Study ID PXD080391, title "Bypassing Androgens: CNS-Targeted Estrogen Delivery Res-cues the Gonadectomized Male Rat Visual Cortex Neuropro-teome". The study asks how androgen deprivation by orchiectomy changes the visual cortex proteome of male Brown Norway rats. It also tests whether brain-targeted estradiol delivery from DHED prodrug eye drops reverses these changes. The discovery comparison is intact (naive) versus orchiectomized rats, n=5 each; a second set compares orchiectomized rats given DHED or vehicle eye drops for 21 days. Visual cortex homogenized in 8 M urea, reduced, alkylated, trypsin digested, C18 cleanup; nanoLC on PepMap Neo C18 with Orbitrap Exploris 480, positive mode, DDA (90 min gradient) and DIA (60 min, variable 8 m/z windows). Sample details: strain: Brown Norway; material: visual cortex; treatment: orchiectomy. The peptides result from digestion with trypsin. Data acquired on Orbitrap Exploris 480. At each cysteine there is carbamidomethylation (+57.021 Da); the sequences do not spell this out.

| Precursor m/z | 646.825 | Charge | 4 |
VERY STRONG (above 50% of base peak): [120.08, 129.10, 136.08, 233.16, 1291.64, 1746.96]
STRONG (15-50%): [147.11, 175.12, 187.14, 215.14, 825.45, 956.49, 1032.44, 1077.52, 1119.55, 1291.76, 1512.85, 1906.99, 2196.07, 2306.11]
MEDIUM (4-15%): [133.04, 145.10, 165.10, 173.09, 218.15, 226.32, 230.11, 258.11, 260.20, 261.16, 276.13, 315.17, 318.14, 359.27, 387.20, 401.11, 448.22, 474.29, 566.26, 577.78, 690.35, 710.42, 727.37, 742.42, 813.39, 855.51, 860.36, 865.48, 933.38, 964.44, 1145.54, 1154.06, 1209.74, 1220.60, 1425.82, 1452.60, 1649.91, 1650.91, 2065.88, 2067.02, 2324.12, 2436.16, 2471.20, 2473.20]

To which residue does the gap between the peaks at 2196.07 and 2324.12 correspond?
A gap of 128.05 fits glutamine (Q), residue mass 128.06.

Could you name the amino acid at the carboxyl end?
That is arginine (R).

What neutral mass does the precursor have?
With 1.00728 as the proton mass, (m/z − 1.00728) × 4 = 2583.271 Da.

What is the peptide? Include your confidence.
LFQECCPHSTDRVVLIGGKPDR, probability 0.99

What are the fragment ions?
175.12 (y1), 387.20 (y3), 315.17 (y6(2+)), 742.42 (y7), 855.51 (y8), 1209.74 (y11), 1425.82 (y13), 1512.85 (y14), 1649.91 (y15), 825.45 (y15(2+)), 1746.96 (y16), 1906.99 (y17), 2067.02 (y18), 2196.07 (y19), 2324.12 (y20), 2471.20 (y21), 261.16 (b2), 2306.11 (y20-18), 1154.06 (y20-17(2+)), 233.16 (a2), 230.11 (internal QE-28), 258.11 (internal QE), 276.13 (internal FQ), 120.08 (immonium F), 133.04 (immonium C(cam)), 1650.91 (y15 13C)
Likely co-fragmented peptide: ATYMDHVDVIK [z=2] - 147.11 (y1), 173.09 (b2), 260.20 (y2), 359.27 (y3), 474.29 (y4), 710.42 (y6), 933.38 (b8), 956.49 (y8), 1032.44 (b9), 1119.55 (y9), 1145.54 (b10), 1220.60 (y10)